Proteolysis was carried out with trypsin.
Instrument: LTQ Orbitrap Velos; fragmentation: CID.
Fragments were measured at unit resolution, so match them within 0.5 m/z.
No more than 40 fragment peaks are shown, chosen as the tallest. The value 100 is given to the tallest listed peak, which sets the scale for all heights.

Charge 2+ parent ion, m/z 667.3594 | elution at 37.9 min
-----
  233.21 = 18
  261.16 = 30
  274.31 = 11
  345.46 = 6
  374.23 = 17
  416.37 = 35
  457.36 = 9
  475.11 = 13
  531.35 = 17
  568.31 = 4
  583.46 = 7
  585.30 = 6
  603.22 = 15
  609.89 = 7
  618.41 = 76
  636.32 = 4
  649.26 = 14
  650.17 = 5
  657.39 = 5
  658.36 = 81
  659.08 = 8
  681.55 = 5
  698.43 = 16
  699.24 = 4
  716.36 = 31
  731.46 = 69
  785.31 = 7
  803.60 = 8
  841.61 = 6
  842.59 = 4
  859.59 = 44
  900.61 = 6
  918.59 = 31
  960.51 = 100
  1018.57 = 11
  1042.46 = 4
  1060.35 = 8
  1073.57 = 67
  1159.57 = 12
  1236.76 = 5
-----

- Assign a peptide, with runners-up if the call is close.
  PYLTQLSDAAVR
Conf.: 0.99
Other candidates: none

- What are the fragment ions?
  a2 = 233.21 | b2 = 261.16 | y2 = 274.31 | y3 = 345.46 | b3 = 374.23 | y4 = 416.37 | b4-H2O = 457.36 | b4 = 475.11 | y5 = 531.35 | b5-H2O = 585.30 | b5 = 603.22 | y11-H2O^2 = 609.89 | y6 = 618.41 | prec-H2O^2 = 658.36 | b6-H2O = 698.43 | b6-H2O isotope = 699.24 | b6 = 716.36 | y7 = 731.46 | b7-H2O = 785.31 | b7 = 803.60 | y8-H2O = 841.61 | y8 = 859.59 | b8-H2O = 900.61 | b8 = 918.59 | y9 = 960.51 | b10-H2O = 1042.46 | b10 = 1060.35 | y10 = 1073.57 | b11 = 1159.57 | y11 = 1236.76